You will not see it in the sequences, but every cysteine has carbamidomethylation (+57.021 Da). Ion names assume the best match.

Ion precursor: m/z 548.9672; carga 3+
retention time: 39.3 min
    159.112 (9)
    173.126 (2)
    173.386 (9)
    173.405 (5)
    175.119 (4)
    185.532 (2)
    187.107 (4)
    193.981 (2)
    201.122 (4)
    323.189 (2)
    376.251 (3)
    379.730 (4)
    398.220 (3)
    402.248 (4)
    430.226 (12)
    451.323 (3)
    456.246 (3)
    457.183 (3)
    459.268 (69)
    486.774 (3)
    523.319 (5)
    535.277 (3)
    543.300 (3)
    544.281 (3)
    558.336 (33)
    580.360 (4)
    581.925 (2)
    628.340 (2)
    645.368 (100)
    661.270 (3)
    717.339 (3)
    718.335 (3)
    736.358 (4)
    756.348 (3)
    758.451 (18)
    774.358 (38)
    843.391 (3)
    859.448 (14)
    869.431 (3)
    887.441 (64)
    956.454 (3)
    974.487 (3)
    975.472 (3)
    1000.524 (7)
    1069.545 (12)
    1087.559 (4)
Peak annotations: y1 +R = 175.119; y3 +NL = 402.248; y4 +G = 459.268; y5 +V = 558.336; y6 +S = 645.368; y6 2+ = 323.189; y7 +L = 758.451; y7 2+ = 379.730; b3 +LFH = 398.220; b6 +DGF = 717.339; b7 +G = 774.358; b8 +L = 887.441; b9 +L = 1000.524; b10 +S = 1087.559; b10 2+ = 544.281; y6-NH3 = 628.340; b7-H2O = 756.348; b8-H2O = 869.431; b10-H2O = 1069.545; b10-H2O 2+ = 535.277; a8 = 859.448; int(SV-CO) = 159.112; int(SV) = 187.107; int(LS) = 201.122; int(FHDG) = 457.183
Possible peptides:
1) LFHDGFGLLSVGNLR, probability 99%
Modified residues: none; Chemical formula: C76H117N21O20; Calculated mass: 1643.8784 Da; Precursor mass error: +0.8 ppm; Backbone bonds with an ion: 9 of 14; Measured neutral mass: 1643.880 Da; Residues the ladder does not order: L1-H3, D4-F6, N13-L14

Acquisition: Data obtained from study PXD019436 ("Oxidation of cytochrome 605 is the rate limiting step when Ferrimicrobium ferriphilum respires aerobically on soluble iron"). The sample material stems from Ferrimicrobium acidiphilum DSM 19497. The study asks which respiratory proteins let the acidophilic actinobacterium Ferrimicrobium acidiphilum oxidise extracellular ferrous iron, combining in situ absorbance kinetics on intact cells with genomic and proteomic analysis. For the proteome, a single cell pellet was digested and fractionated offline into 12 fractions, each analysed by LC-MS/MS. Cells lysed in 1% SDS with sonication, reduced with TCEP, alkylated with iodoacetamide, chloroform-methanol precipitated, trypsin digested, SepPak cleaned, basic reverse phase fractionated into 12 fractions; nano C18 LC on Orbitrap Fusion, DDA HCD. Recorded for this sample: run type: fraction series; strain: DSM 19497; material: cells; fraction: basic reverse phase fraction 06. Enzyme used for proteolysis: trypsin. Acquisition: HCD on Orbitrap Fusion.